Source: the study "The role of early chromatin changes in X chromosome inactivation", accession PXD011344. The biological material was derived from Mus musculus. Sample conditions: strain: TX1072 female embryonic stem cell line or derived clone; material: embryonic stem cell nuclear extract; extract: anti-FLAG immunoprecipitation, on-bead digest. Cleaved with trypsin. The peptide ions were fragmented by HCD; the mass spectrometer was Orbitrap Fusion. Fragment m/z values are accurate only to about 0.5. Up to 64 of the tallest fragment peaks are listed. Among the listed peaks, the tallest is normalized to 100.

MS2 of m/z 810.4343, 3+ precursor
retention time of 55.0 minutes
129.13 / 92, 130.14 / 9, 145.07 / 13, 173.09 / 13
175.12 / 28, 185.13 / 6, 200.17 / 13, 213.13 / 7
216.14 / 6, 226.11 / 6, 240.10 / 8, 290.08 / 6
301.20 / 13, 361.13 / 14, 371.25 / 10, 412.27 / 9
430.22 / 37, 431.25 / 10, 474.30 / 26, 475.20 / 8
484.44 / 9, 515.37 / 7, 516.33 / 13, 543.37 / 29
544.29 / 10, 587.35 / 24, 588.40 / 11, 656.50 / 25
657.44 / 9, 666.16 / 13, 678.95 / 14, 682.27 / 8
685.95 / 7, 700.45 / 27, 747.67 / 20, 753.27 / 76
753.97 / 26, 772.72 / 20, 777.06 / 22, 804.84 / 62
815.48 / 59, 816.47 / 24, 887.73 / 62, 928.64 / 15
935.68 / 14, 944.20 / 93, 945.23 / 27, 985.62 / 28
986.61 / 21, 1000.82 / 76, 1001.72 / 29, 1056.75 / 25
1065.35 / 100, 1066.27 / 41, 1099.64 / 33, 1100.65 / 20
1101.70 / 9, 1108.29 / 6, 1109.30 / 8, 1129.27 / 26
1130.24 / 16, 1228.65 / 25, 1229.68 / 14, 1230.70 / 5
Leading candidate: TAKEIIDNTSKENGIDIILADR - secure, 99%
Mods: none
Calculated monoisotopic mass: 2428.2809 Da
Backbone bonds with an ion: 18 of 21
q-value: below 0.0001
Protein match: Unconventional myosin-X (Myo10, F8VQB6)
Residues: 1269-1290
Organism: Mus musculus
Precursor neutral mass: 2428.281 Da
Order not fixed by the main ion series: D7-S10
Labelled peaks:
129.13 / 92 ?, 130.14 / 9 ?, 145.07 / 13 a2, 173.09 / 13 b2
175.12 / 28 y1, 185.13 / 6 ?, 200.17 / 13 ?, 213.13 / 7 ?
216.14 / 6 ?, 226.11 / 6 ?, 240.10 / 8 ?, 290.08 / 6 y2
301.20 / 13 b3, 361.13 / 14 y3, 371.25 / 10 ?, 412.27 / 9 b4-H2O
430.22 / 37 b4, 431.25 / 10 b4 13C, 474.30 / 26 y4, 475.20 / 8 y4 13C
484.44 / 9 ?, 515.37 / 7 a5, 516.33 / 13 ?, 543.37 / 29 b5
544.29 / 10 b5 13C, 587.35 / 24 y5, 588.40 / 11 y5 13C, 656.50 / 25 b6
657.44 / 9 b6 13C, 666.16 / 13 b12^2, 678.95 / 14 y12^2, 682.27 / 8 ?
685.95 / 7 ?, 700.45 / 27 y6, 747.67 / 20 ?, 753.27 / 76 y20^3
753.97 / 26 ?, 772.72 / 20 ?, 777.06 / 22 y21^3, 804.84 / 62 prec-H2O^3
815.48 / 59 y7, 816.47 / 24 y7 13C, 887.73 / 62 y16^2, 928.64 / 15 y8
935.68 / 14 ?, 944.20 / 93 y17^2, 945.23 / 27 ?, 985.62 / 28 y9
986.61 / 21 ?, 1000.82 / 76 y18^2, 1001.72 / 29 ?, 1056.75 / 25 ?
1065.35 / 100 y19^2, 1066.27 / 41 ?, 1099.64 / 33 y10, 1100.65 / 20 y10 13C
1101.70 / 9 ?, 1108.29 / 6 ?, 1109.30 / 8 ?, 1129.27 / 26 y20^2
1130.24 / 16 ?, 1228.65 / 25 y11, 1229.68 / 14 y11 13C, 1230.70 / 5 ?